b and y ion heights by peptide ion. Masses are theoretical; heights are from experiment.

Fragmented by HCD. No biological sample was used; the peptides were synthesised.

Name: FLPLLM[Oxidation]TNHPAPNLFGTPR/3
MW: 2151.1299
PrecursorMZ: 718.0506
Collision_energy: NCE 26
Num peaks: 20
175.119 3 y1
261.160 19 b2
358.213 2 b3
430.241 3 y4
451.248 11 y8++
535.293 8 y10++
577.309 6 y5
590.813 3 b10++
626.331 5 b11++
711.368 7 y13++
784.886 12 y14++
804.436 6 y7
841.428 27 y15++
861.955 17 b15++
897.970 9 y16++
901.489 21 y8
946.496 100 y17++
946.507 100 b8
972.526 2 y9
1069.579 11 y10

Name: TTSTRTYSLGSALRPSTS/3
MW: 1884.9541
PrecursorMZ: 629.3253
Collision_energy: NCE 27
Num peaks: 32
106.050 18 y1
203.103 52 b2
207.098 8 y2
330.687 2 y6++
366.206 3 y7++
391.182 26 y4
406.201 3 b7++
409.722 3 y8++
438.233 5 y9++
449.717 9 b8++
506.259 8 b9++
534.770 9 b10++
547.283 39 y5
578.286 9 b11++
613.804 3 b12++
648.331 7 b6
660.367 75 y6
731.405 38 y7
748.397 45 y14++
798.921 7 y15++
811.394 10 b7
818.437 42 y8
840.439 12 b16++
842.437 100 y16++
875.458 91 y9
890.963 11 b17++
892.961 12 y17++
988.542 6 y10
1011.511 20 b9
1068.532 11 b10
1075.574 5 y11
1226.601 2 b12

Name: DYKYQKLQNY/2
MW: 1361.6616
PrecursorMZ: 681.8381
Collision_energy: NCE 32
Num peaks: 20
182.081 69 y1
279.098 89 b2
296.124 82 y2
407.193 14 b3
424.183 24 y3
470.250 7 b7++
534.280 51 b8++
537.267 9 y4
542.793 78 y8++
570.256 67 b4
591.301 12 b9++
624.325 25 y9++
665.362 78 y5
698.314 43 b5
793.420 47 y6
826.409 19 b6
939.493 52 b7
956.484 100 y7
1067.552 35 b8
1084.579 25 y8

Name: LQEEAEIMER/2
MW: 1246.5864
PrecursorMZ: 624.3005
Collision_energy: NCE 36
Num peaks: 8
175.119 67 y1
242.150 37 b2
435.202 10 y3
548.286 30 y4
677.329 22 y5
748.366 39 y6
877.408 50 y7
1006.451 100 y8

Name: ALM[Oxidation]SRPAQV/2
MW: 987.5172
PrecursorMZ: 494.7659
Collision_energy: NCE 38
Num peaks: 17
118.086 18 y1
185.128 49 b2
246.145 8 y2
288.152 2 b5++
317.182 3 y3
332.164 6 b3
336.679 3 b6++
372.197 1 b7++
414.235 20 y4
570.336 13 y5
575.297 14 b5
657.368 100 y6
672.350 7 b6
743.387 16 b7
804.403 66 y7
871.445 7 b8
917.487 2 y8

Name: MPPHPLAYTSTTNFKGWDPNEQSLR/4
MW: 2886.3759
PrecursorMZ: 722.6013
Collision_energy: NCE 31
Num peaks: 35
175.119 25 y1
229.101 5 b2
337.178 4 b6++
372.697 6 b7++
375.235 16 y3
422.220 32 y7++
463.212 18 b4
503.294 25 y4
560.265 3 b5
598.292 4 y15+++
627.303 3 y16+++
632.336 24 y5
673.349 8 b6
738.865 8 y12++
744.386 23 b7
746.379 22 y6
795.887 10 y13++
838.390 4 b22+++
843.432 100 y7
846.410 23 y14++
872.430 4 b16++
896.934 12 y15++
907.449 22 b8
919.452 15 y24+++
940.450 25 y16++
958.459 27 y8
990.974 16 y17++
1008.497 5 b9
1022.983 7 b18++
1072.506 6 y18++
1128.531 5 b20++
1144.538 7 y9
1201.560 36 y10
1213.093 10 y21++
1329.655 8 y11

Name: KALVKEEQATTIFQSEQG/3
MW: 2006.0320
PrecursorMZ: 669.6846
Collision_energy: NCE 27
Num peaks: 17
200.139 4 b2
204.098 78 y2
313.223 5 b3
333.140 4 y3
412.292 24 b4
420.173 13 y4
540.387 4 b5
548.231 10 y5
600.335 26 b11++
656.877 100 b12++
695.299 8 y6
730.411 48 b13++
794.441 64 b14++
837.957 29 b15++
902.478 32 b16++
997.568 8 b9
1312.747 10 b12

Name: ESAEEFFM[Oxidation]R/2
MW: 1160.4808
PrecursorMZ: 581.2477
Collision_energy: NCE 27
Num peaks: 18
175.119 16 y1
217.082 14 b2
288.119 10 b3
308.649 4 y4++
322.154 24 y2
373.171 1 y5++
417.162 7 b4
437.692 4 y6++
469.223 66 y3
473.210 6 y7++
516.726 3 y8++
546.204 3 b5
616.291 100 y4
693.273 1 b6
745.334 95 y5
874.376 44 y6
945.413 34 y7
1032.446 6 y8

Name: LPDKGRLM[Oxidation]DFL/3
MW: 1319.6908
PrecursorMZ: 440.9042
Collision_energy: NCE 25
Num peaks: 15
132.102 23 y1
211.144 2 b2
279.170 4 y2
326.171 2 b3
454.266 1 b4
464.258 3 b8++
498.271 3 y8++
521.771 67 b9++
555.784 4 y9++
595.305 100 b10++
604.311 71 y10++
867.439 1 y7
995.534 1 y8
1042.535 1 b9
1110.561 1 y9

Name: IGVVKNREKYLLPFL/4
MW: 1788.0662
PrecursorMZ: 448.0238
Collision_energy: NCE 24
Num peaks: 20
132.102 81 y1
171.113 8 b2
270.181 6 b3
279.170 6 y2
342.214 1 b9+++
369.250 3 b4
376.223 3 y3
434.263 1 b11+++
448.769 7 b8++
471.957 15 b12+++
504.308 100 b13+++
507.305 1 y12+++
553.331 69 b14+++
559.335 4 y14+++
594.348 3 b10++
650.890 14 b11++
707.432 26 b12++
755.959 2 b13++
765.455 1 y6
767.489 1 b7

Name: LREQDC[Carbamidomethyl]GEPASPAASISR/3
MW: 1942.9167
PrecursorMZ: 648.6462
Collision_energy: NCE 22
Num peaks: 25
270.192 3 b2
351.201 35 y7++
394.717 18 y8++
401.679 2 b6++
430.190 3 b7++
462.267 5 y4
478.762 100 y10++
494.711 34 b8++
533.304 6 y5
543.238 8 b9++
578.756 19 b10++
604.341 4 y6
622.272 40 b11++
642.321 7 b5
701.394 57 y7
741.836 5 b14++
785.352 1 b15++
788.426 23 y8
802.351 5 b6
859.373 4 b7
859.463 3 y9
956.516 34 y10
988.415 62 b8
1156.505 8 b10
1243.537 11 b11